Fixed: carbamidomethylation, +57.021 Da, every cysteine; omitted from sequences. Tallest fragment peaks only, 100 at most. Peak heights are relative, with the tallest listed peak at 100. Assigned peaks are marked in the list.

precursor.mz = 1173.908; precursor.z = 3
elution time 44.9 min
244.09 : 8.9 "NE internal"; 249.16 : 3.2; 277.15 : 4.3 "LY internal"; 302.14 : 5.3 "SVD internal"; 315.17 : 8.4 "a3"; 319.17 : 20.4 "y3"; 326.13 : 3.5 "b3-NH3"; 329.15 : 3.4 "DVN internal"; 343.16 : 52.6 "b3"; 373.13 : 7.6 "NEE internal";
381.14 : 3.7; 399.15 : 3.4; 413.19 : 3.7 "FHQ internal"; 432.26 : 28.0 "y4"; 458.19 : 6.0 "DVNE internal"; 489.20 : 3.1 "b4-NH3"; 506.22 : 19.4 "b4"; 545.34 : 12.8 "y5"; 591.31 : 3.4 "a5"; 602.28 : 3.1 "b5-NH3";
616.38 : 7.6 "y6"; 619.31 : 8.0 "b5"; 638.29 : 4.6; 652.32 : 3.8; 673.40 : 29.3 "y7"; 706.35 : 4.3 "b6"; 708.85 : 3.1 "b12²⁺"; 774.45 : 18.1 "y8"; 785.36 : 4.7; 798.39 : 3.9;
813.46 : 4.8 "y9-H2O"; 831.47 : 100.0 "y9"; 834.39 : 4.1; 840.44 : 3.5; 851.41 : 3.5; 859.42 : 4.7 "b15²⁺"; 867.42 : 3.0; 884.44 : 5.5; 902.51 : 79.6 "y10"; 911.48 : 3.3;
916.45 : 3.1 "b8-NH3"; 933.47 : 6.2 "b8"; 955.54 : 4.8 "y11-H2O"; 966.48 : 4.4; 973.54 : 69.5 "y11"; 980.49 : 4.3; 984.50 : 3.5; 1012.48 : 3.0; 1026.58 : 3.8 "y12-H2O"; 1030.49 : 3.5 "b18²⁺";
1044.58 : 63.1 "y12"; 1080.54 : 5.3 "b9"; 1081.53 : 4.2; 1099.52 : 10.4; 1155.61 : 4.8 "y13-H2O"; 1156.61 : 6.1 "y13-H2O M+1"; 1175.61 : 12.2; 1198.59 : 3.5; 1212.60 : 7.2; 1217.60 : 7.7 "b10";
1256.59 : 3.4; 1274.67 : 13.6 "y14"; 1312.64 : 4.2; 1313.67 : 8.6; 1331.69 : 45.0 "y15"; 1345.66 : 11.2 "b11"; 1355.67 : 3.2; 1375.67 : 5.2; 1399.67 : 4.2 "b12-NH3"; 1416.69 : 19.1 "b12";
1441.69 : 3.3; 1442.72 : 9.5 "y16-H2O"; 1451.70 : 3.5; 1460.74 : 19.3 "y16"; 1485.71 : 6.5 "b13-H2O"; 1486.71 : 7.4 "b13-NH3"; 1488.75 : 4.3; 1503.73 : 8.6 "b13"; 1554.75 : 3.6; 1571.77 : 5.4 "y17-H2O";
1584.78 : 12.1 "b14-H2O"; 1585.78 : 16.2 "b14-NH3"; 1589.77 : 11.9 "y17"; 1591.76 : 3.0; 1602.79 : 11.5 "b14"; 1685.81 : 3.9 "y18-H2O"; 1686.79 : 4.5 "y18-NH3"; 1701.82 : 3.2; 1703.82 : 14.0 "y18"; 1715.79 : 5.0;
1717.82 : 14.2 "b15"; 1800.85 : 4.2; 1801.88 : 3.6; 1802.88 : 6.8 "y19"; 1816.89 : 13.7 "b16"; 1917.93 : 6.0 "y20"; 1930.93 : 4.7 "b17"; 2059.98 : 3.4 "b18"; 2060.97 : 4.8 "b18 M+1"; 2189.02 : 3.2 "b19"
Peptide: NDLYLSQVFHQASVDVNEEGTEAAAGTGAILSGR
Confidence: 0.99
PTMs: none | Monoisotopic mass: 3518.6914 Da | Share of listed intensity explained: 85% | Cleavages seen: 27 of 33 | Precursor neutral mass: 3518.702 Da

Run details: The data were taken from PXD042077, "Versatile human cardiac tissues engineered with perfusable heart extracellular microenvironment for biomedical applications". The sample was sourced from Sus scrofa domesticus. Sample details: material: decellularized heart extracellular matrix hydrogel. Enzyme used for proteolysis: trypsin. Spectra were acquired by HCD fragmentation; the instrument was Q Exactive HF.